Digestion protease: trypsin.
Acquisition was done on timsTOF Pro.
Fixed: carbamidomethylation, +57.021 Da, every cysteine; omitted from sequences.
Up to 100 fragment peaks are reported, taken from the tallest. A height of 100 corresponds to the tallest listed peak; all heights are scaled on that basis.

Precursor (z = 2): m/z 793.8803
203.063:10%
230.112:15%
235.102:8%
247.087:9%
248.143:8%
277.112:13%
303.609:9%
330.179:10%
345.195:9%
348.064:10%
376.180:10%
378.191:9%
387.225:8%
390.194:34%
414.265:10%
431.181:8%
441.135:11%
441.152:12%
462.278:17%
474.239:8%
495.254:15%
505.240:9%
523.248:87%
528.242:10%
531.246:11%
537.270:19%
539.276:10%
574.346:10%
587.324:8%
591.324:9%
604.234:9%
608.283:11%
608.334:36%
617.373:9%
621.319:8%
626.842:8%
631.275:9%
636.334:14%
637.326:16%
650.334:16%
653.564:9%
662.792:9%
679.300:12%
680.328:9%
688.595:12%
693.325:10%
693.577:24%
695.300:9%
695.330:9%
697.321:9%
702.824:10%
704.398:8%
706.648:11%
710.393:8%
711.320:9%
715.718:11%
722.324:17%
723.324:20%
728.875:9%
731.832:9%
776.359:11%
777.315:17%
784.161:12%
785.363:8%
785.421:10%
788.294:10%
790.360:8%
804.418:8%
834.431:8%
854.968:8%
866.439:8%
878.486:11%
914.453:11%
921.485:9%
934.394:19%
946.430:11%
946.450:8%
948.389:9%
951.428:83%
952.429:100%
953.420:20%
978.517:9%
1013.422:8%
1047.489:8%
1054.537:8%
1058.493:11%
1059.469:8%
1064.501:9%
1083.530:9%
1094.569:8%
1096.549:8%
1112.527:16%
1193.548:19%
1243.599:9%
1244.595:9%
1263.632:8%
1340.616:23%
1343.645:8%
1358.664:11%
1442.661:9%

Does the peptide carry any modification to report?
No reportable modification.

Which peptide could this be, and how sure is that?
FVFEIPLHEMNPN - secure

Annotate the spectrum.
* 230.11 = y2 +PN
* 604.23 = y5 +EMN
* 951.43 = y8 +PLH
* 1064.50 = y9 +I
* 1193.55 = y10 +E
* 1340.62 = y11 +F
* 523.25 = b4
* 636.33 = b5 +I
* 1243.60 = b10
* 934.39 = y8-NH3
* 1047.49 = y9-NH3
* 505.24 = b4-H2O
* 1094.57 = b9-H2O
* 495.25 = a4
* 608.33 = a5
* 785.36 = precursor-NH3 2+
* 376.18 = internal VFE
* 608.28 = internal PLHEM
* 722.32 = internal PLHEMN
* 952.43 = y8 iso1
* 1244.60 = b10 iso1

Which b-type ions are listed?
b4, b5 and b10.

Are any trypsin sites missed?
No.

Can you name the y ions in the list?
y2, y5, y8, y9, y10 and y11.

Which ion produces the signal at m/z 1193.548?
Assignment for m/z 1193.548: y10, i.e. the last 10 residues (EIPLHEMNPN), charge 1+.